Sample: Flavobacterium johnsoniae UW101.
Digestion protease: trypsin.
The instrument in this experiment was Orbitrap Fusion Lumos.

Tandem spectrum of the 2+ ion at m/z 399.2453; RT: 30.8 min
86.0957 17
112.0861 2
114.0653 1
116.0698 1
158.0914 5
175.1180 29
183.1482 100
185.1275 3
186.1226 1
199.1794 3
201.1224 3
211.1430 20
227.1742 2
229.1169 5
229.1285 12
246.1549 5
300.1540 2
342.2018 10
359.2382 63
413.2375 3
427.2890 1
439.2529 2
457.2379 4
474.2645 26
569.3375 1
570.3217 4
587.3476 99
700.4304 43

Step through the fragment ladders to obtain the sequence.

Given a precursor m/z of 399.2453 and a charge of 2+, the neutral mass equals 796.476 Da.

Beginning at water plus a proton (19.018), read the y ions from the C-terminus:
y1 175.1180: +156.1002 = R
y2 246.1549: +71.0369 = A
y3 359.2382: +113.0833 = L/I
y4 474.2645: +115.0263 = D
y5 587.3476: +113.0831 = L/I
y6 700.4304: +113.0828 = L/I
Last y -> MH+ (whole peptide): 97.05 = P

For the b series, read from the N-terminus and start from a proton (1.007):
b2 211.1430: +210.1357 = a gap consistent with L/I + P
b4 439.2529: +228.1099 = a gap consistent with D + L/I, or E + V, or M + P
What remains between the final b ion and the whole peptide (MH+, less water)? 340.22 = a gap, left open

The peptide in the match is PILDIAR, at 796.481 Da by calculation. The mass differences alone cannot distinguish L from I.

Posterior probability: 0.99
Ion assignments: 86.0957 = immonium L/I, 112.0861 = immonium R-NH3, 158.0914 = y1-NH3, 175.1180 = y1, 183.1482 = a2, 185.1275 = IA internal, 199.1794 = IL-CO internal, 201.1224 = LD-CO internal, 211.1430 = b2, 227.1742 = IL internal, 229.1169 = LD internal, 229.1285 = y2-NH3, 246.1549 = y2, 300.1540 = DIA internal, 342.2018 = ILD internal, 359.2382 = y3, 413.2375 = LDIA internal, 439.2529 = b4, 457.2379 = y4-NH3, 474.2645 = y4, 569.3375 = y5-H2O, 570.3217 = y5-NH3, 587.3476 = y5, 700.4304 = y6